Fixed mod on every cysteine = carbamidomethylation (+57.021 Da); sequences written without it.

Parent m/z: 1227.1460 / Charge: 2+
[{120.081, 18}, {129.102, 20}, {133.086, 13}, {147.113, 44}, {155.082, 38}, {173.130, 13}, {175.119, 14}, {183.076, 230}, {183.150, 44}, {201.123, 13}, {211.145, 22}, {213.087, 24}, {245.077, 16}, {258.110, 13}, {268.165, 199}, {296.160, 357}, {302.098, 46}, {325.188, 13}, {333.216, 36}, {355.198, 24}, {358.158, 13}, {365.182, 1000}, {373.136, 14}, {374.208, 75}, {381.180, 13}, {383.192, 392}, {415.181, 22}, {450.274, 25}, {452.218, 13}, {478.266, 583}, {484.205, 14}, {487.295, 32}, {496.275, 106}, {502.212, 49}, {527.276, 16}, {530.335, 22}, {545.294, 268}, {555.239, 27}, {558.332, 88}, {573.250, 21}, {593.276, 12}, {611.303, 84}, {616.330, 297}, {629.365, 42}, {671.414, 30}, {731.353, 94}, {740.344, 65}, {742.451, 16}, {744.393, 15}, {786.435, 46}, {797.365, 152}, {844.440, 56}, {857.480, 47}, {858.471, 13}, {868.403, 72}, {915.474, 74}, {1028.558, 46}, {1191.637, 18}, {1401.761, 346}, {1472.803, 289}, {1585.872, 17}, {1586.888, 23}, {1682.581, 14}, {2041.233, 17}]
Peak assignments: y1-H2O 129.102 | y1 147.113 | a2 155.082 | internal-LS-CO 173.130 | b2 183.076 | internal-PL-CO 183.150 | internal-LS 201.123 | internal-PL 211.145 | internal-PD 213.087 | internal-DE 245.077 | internal-EGA 258.110 | a3 268.165 | b3 296.160 | internal-DEG 302.098 | y3 333.216 | a4 355.198 | internal-IDE 358.158 | b4-H2O 365.182 | internal-DEGA 373.136 | internal-PLY 374.208 | b4 383.192 | internal-IDEG 415.181 | b5-H2O 478.266 | internal-PLYL 487.295 | b5 496.275 | y5-H2O 527.276 | y5 545.294 | internal-PLYLA 558.332 | b6 611.303 | y6 616.330 | internal-PLYLAL 671.414 | y7 731.353 | b7 740.344 | b8 797.365 | y8 844.440 | y17^2 857.480 | b9 868.403 | y9 915.474 | y10 1028.558 | y13 1401.761 | y14 1472.803 | y15 1585.872 | y15 M+1 1586.888
Best hit: [+27.9949]-GPLSIDEGAIAPLYLALDAPDSVK, probable
Modifications: formylation on the N-terminus; Chemical formula: C111H177N25O37; Calculated mass: 2452.2737 Da; Explained intensity: 93%; Cleavages seen: 18 of 23; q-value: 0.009; Neutral mass: 2452.277 Da; Stretches of unproven order: G1-P2, P12-Y14, P20-D21, S22-V23

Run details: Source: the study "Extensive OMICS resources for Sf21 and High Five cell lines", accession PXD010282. Species listed for the study: Spodoptera frugiperda and Trichoplusia ni. Conditions of this sample: strain: Sf21; material: cells; extract: tryptic peptides, high pH reversed-phase prefractionated; method: MaxQuant Andromeda peak list, HCD FTMS. Enzyme: trypsin. These are deconvoluted peaks, so an ion of higher charge, the precursor included, can appear at its 1+ m/z.